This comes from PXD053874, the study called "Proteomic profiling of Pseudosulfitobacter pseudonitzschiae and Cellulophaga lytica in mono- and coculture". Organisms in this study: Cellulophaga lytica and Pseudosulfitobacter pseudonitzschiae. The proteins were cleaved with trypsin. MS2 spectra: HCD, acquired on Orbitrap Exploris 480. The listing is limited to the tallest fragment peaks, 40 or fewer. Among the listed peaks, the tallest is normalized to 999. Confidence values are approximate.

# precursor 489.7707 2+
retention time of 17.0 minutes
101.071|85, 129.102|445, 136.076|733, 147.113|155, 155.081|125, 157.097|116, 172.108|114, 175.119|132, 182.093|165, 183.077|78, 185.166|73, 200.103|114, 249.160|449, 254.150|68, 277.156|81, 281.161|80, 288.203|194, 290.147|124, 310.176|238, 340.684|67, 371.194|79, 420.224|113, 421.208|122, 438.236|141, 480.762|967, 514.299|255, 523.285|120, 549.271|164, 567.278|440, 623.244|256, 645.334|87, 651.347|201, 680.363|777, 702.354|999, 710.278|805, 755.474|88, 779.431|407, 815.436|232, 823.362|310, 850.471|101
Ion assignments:
| m/z | ion |
|---|---|
| 147.113 | y_1 |
| 310.176 | y_2 |
| 438.236 | y_3 |
| 567.278 | y_4 |
| 680.363 | y_5 |
| 340.684 | y_5^2 |
| 779.431 | y_6 |
| 850.471 | y_7 |
| 200.103 | b_2 |
| 129.102 | y_1-H2O |
| 420.224 | y_3-H2O |
| 421.208 | y_3-NH3 |
| 549.271 | y_4-H2O |
| 182.093 | b_2-H2O |
| 183.077 | b_2-NH3 |
| 281.161 | b_3-H2O |
| 523.285 | b_5-H2O |
| 651.347 | b_6-H2O |
| 101.071 | a_1 |
| 172.108 | a_2 |
| 480.762 | precursor-H2O^2 |
| 371.194 | internal-LEQ |
| 136.076 | immonium Y |
Interpretation: QAVLEQYK
Confidence in the match: fairly confident, 90%
Formula: C44H71N11O14
Matched intensity: 57%
Protein: L-glutamate gamma-semialdehyde dehydrogenase (Celly_0635, F0RB68)
Position in protein: 27-34
Taxon: Cellulophaga lytica
Stretches of unproven order: none